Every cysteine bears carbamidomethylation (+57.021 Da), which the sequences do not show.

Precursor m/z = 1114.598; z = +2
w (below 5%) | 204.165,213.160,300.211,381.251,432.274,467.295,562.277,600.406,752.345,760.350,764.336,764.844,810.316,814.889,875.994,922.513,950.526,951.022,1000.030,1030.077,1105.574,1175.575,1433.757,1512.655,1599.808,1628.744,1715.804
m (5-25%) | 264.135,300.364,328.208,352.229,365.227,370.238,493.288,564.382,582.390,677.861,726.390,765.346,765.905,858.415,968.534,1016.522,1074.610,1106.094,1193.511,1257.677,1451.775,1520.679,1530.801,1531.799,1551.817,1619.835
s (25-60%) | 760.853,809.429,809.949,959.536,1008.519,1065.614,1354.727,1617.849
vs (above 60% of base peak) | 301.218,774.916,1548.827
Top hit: VIPAK[Label:2H(4)]S[Phospho]PPPPTHSTQLGAPSR[Label:13C(6)]
How sure: confident, 99%
Modifications: a SILAC label on K5, phosphorylation on S6 and a heavy SILAC label on R21 | Molecular formula: C89[13C]6H153[2H]4N28O31P | Theoretical neutral mass: 2227.1760 Da | Share of listed intensity explained: 71% | Protein match: Myocyte-specific enhancer factor 2D (MEF2D, Q14814) | Protein positions: 246-266 | Residues the ladder does not order: V1-I2, P3-A4, P10-H12, S13-L16, G17-A18, P19-R21
Peaks accounted for:
| m/z | ion |
|---|---|
| 204.165 | internal AK[Label:2H(4)] |
| 213.160 | b2+ |
| 301.218 | internal PAK[Label:2H(4)] |
| 365.227 | y3+ |
| 381.251 | b4+ |
| 493.288 | y5+ |
| 582.390 | b6-H3PO4+ |
| 677.861 | y13++ |
| 726.390 | y14++ |
| 765.905 | y15-H2O++ |
| 774.916 | y15++ |
| 809.429 | y16-H3PO4++ |
| 858.415 | y16++ |
| 922.513 | y9+ |
| 959.536 | y19-H3PO4++ |
| 1008.519 | y19++ |
| 1065.614 | precursor-H3PO4++ |
| 1105.574 | precursor-H2O++ |
| 1106.094 | precursor-NH3++ |
| 1257.677 | y12+ |
| 1354.727 | y13+ |
| 1433.757 | y14-H2O+ |
| 1451.775 | y14+ |
| 1530.801 | y15-H2O+ |
| 1531.799 | y15-NH3+ |
| 1548.827 | y15+ |
| 1617.849 | y16-H3PO4+ |
| 1715.804 | y16+ |

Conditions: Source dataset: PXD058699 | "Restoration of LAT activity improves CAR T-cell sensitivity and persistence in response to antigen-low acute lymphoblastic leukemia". organism=Homo sapiens. Sample conditions: strain: Jurkat (CD22BBz CAR clone) co-incubated with NALM6; material: cells; time: 15 min co-incubation; extract: phosphopeptides (TiO2 and Fe-NTA enrichment); fraction: high pH fraction 11. Peptides were generated by digestion with trypsin. MS2 spectra: HCD, acquired on Q Exactive HF-X.